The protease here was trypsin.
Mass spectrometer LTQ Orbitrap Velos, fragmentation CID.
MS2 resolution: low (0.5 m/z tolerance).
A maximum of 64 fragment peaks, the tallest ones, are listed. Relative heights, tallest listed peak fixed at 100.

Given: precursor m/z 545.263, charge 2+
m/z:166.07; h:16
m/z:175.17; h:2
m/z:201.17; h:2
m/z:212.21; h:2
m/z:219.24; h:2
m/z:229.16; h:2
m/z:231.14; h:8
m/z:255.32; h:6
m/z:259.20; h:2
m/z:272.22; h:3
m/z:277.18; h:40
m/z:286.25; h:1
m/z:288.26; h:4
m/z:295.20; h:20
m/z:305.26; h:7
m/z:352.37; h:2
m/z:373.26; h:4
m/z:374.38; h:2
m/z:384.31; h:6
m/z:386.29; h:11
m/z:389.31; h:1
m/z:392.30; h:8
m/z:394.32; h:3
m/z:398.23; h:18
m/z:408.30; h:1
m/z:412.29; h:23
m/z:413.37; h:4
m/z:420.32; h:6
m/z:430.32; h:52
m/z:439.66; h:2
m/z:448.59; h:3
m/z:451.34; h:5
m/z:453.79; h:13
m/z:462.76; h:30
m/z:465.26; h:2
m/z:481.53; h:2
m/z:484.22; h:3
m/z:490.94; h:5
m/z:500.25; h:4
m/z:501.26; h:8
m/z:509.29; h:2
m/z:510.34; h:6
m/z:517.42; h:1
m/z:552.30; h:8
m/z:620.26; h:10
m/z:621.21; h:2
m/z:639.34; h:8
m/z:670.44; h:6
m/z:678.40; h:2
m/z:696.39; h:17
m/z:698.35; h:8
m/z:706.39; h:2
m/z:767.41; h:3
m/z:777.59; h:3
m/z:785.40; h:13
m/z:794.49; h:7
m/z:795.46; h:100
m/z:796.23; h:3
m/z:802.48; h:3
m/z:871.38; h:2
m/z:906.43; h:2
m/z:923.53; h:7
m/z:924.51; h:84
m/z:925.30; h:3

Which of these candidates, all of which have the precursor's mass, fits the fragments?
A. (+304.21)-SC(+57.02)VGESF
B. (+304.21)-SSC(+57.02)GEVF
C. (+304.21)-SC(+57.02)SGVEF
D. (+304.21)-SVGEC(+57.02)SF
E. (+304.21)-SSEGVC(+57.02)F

Best fit: C

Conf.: very high, 99%
Peak identities: y1 (166.07); y2 (295.20); y3 (394.32); y4 (451.34); y6 (698.35); b1 (392.30); b2 (552.30); b3 (639.34); b4 (696.39); b5 (795.46); b6 (924.51); y2-H2O (277.18); b4-H2O (678.40); b5-H2O (777.59); a5 (767.41)